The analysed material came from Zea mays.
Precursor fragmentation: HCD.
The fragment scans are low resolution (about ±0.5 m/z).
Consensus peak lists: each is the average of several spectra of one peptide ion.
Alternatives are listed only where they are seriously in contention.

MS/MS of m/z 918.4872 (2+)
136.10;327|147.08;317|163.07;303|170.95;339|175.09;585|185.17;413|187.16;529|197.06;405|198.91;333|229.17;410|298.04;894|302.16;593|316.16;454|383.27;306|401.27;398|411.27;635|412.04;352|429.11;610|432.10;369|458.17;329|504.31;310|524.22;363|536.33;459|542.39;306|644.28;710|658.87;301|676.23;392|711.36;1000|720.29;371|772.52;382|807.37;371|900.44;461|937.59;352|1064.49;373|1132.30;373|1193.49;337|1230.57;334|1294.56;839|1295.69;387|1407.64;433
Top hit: LTTLLTEQESALM[Oxidation]ELK
Estimated probability: 99%
Formula: C79H138N18O29S
Calculated mass: 1834.9598 Da
Intensity explained: 48%
Backbone bonds with an ion: 10 of 15
Residues whose order the peaks leave open: L1-T3, A11-L12, M13-L15
Labelled peaks:
136.10;327 <?>|147.08;317 <y1>|163.07;303 <?>|170.95;339 <?>|175.09;585 <?>|185.17;413 <?>|187.16;529 <a2>|197.06;405 <b2-H2O>|198.91;333 <?>|229.17;410 <?>|298.04;894 <b3-H2O>|302.16;593 <?>|316.16;454 <b3>|383.27;306 <?>|401.27;398 <?>|411.27;635 <b4-H2O>|412.04;352 <?>|429.11;610 <b4>|432.10;369 <?>|458.17;329 <?>|504.31;310 <?>|524.22;363 <?>|536.33;459 <y4>|542.39;306 <b5>|644.28;710 <?>|658.87;301 <?>|676.23;392 <?>|711.36;1000 <?>|720.29;371 <y6>|772.52;382 <b7>|807.37;371 <y7>|900.44;461 <b8>|937.59;352 <?>|1064.49;373 <y9>|1132.30;373 <?>|1193.49;337 <y10>|1230.57;334 <?>|1294.56;839 <y11>|1295.69;387 <y11 13C>|1407.64;433 <y12>